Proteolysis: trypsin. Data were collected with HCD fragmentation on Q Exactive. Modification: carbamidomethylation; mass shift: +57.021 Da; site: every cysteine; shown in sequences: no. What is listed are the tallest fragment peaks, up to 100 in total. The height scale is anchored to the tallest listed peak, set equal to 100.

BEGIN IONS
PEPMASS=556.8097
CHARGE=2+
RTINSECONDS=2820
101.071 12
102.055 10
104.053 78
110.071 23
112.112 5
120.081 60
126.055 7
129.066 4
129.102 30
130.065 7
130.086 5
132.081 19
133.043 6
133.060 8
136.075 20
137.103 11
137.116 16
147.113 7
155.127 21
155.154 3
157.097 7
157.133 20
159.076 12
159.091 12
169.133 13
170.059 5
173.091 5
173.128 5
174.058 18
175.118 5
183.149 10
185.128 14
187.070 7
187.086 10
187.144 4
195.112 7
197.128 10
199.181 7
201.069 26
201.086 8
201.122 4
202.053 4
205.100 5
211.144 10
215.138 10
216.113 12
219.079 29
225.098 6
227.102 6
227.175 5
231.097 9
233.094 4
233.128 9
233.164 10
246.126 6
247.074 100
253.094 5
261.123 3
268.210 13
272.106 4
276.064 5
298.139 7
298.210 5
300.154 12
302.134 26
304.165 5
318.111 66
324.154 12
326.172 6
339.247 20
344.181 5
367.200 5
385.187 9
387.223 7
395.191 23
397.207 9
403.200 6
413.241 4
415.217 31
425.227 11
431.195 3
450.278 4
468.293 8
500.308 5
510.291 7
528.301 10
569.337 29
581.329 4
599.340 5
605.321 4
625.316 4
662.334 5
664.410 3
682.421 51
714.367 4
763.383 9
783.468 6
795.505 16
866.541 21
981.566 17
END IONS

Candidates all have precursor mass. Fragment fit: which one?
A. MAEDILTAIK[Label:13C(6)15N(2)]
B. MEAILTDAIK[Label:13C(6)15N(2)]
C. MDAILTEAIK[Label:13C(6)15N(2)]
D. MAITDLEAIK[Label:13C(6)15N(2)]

Answer: C

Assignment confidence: confident
Fragment annotation: y1+ +K[Label:13C(6)15N(2)] at 155.127 | y2+ +I at 268.210 | y3+ +A at 339.247 | y4+ +E at 468.293 | y5+ +T at 569.337 | y6+ +L at 682.421 | y7+ +I at 795.505 | y8+ +A at 866.541 | y9+ +D at 981.566 | b2+ +MD at 247.074 | b3+ +A at 318.111 | b4+ +I at 431.195 | y1-H2O+ at 137.116 | y4-H2O+ at 450.278 | y6-H2O+ at 664.410 | a2+ at 219.079 | a4+ at 403.200 | int(AIL) at 298.210 | int(DAI) at 300.154 | int(TEA) at 302.134 | int(LTE-H2O) at 326.172 | int(LTE) at 344.181 | int(DAIL) at 413.241 | int(LTEA) at 415.217 | Imm-E at 102.055 | Imm-M at 104.053